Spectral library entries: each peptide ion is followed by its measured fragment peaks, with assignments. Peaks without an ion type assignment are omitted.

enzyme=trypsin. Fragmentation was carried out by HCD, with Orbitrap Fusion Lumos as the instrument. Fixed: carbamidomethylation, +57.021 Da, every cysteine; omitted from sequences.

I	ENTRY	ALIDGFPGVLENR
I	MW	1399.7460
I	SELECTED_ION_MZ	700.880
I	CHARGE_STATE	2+
* 157.133 -> 19.02 a2
* 175.119 -> 6.80 y1
* 185.128 -> 12.72 b2
* 289.161 -> 10.71 y2
* 392.718 -> 8.55 y7^2
* 687.379 -> 7.34 y6
* 784.430 -> 100.00 y7
* 931.498 -> 6.03 y8
* 988.521 -> 17.92 y9
* 1103.546 -> 38.11 y10
* 1216.635 -> 10.61 y11
Assignment confidence: 0.99